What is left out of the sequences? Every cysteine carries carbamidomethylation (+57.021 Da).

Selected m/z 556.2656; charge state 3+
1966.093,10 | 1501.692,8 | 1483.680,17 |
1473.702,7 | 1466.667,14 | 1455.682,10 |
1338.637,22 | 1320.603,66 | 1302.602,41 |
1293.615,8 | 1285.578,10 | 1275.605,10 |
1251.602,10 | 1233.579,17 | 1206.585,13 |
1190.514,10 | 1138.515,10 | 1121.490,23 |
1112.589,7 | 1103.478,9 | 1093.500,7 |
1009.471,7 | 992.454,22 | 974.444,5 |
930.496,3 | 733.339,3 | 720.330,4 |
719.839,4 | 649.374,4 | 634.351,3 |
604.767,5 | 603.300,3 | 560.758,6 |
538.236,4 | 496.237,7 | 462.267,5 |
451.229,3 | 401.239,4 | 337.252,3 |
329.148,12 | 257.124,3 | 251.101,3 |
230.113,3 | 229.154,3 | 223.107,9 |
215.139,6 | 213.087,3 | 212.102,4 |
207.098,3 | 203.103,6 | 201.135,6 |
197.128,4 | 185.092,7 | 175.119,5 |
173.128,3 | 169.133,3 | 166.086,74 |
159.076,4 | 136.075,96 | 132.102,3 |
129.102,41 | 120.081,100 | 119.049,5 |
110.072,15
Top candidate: QTNKERHDELSYF
Confidence in the match: 99%
Close rivals: -
Modified residues: none | Elemental formula: C72H107N21O25 | Mass error: +0.2 ppm | Backbone bonds with an ion: 6 of 12 | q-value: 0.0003
Fragment matches: 110.07 = imm(H), 120.08 = imm(F), 136.08 = imm(Y), 166.09 = y1, 212.10 = b2-H2O, 213.09 = b2-NH3, 223.11 = internal SY-CO, 230.11 = b2, 251.10 = internal SY, 329.15 = y2, 496.24 = b8-H2O++, 538.24 = internal ERHD, 560.76 = b9-H2O++, 992.45 = b8-NH3, 1009.47 = b8, 1121.49 = b9-NH3, 1138.52 = b9, 1233.58 = b10-H2O, 1251.60 = b10, 1338.64 = b11, 1473.70 = a12, 1483.68 = b12-H2O, 1501.69 = b12

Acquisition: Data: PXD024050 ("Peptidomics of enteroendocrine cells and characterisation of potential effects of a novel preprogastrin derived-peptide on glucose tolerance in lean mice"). Sample origin: Mus musculus. Undigested sample; no protease applied. Instrument of acquisition: Q Exactive.